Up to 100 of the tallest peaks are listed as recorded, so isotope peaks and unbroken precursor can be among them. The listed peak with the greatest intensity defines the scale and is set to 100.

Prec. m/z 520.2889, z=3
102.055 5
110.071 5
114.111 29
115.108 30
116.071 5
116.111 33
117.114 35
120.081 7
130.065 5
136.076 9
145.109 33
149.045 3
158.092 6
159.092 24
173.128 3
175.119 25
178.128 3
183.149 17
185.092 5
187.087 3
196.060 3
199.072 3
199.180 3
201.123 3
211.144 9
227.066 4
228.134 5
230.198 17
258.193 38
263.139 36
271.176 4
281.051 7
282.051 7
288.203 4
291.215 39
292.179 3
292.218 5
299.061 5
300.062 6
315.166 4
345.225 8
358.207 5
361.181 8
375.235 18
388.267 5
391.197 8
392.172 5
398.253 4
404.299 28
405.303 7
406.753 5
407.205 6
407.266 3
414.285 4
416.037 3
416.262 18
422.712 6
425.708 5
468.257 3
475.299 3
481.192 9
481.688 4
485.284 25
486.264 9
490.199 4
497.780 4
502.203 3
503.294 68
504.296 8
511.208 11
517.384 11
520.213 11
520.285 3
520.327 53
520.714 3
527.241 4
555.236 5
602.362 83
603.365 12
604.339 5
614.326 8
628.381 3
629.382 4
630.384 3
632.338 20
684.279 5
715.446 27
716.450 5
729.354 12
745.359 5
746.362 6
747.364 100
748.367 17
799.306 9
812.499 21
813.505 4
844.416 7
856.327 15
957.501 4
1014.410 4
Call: (itraq4)-LSASEDPLVQSLR (prob. 99%)
Chemical formula: C64[13C]3H115N18[15N]O23; Calculated mass: 1557.8484 Da; Error: -2.3 ppm; Intensity explained: 64%; Bonds covered: 11 of 12; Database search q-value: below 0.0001; Stretches of unproven order: V9-Q10
Fragment matches:
b6 747.36
y5 602.36
b4 503.29
b1 258.19
tag reporter 117.11
tag reporter 116.11
cleaved tag 145.11
tag reporter 115.11
tag reporter 114.11
y6 715.45
y1 175.12
b4-18 485.28
y7 812.50
b5 632.34
y3 375.24
b3 416.26
a1 230.20
b6 13C 748.37
internal PL-28 183.15
b6-18 729.35
y5 13C 603.37
internal PL 211.14
y4-17 486.26
b5-18 614.33
b4 13C 504.30
b2 345.23
b7 844.42
y1-17 158.09
y7^2 406.75
y6 13C 716.45
immonium E 102.06
y3-17 358.21
internal VQ 228.13
a3 388.27
a5 604.34
y2 288.20
y2-17 271.18
b8 957.50
y7 13C 813.51
internal VQS 315.17
b3-18 398.25
internal SL 201.12
internal SL-28 173.13
a4 475.30

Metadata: The sample analysed here came from Mus musculus. Conditions of this sample: material: sperm; itraq mix: Cmtm4 knockout and wild type. The protease used was trypsin. Spectrometer: Q Exactive.